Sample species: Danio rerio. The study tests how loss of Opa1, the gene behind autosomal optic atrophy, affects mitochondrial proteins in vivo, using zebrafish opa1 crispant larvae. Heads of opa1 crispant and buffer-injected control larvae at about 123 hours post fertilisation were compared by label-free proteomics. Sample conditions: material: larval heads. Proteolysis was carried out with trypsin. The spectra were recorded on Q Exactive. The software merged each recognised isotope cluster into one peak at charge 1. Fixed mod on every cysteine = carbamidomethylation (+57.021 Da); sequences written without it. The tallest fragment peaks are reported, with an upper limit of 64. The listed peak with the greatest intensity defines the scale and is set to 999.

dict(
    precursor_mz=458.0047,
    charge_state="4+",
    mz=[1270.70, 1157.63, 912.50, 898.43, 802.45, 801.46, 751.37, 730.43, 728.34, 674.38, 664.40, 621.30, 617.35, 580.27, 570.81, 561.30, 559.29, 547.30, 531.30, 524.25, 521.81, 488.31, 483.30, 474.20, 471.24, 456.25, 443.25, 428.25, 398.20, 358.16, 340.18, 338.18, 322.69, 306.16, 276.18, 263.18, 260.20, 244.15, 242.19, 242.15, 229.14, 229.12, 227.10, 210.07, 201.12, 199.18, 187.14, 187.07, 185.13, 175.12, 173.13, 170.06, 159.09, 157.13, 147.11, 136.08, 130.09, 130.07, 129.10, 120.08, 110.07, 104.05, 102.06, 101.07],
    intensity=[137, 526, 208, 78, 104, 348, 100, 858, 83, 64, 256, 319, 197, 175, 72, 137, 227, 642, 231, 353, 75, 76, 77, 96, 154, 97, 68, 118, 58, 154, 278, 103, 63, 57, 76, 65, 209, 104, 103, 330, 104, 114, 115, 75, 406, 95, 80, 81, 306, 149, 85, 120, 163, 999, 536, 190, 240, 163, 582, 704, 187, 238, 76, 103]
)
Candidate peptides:
1. LKGEMLDLQHGSLFLK [confident]
PTMs: none; Elemental formula: C83H137N21O23S; Theoretical neutral mass: 1827.9917 Da; Precursor mass error: -1.1 ppm; Bonds covered: 9 of 15; Protein: L-lactate dehydrogenase B-A chain (ldhba, Q9PVK4); Location: 59-74; Taxon: Danio rerio; Stretches of unproven order: L1-K2, G3-E4, L8-Q9, G11-F14
Peak annotations: 101.07 (imm. Q); 102.06 (imm. E); 104.05 (imm. M); 110.07 (imm. H); 120.08 (imm. F); 129.10 (y1-H2O); 130.09 (y1-NH3); 147.11 (y1); 242.19 (b2); 260.20 (y2); 428.25 (b4); 456.25 (y8-H2O++); 521.81 (y9++); 531.30 (a5); 559.29 (b5); 570.81 (y10-NH3++); 664.40 (y6); 801.46 (y7); 912.50 (y8-NH3); 1157.63 (y10); 1270.70 (y11)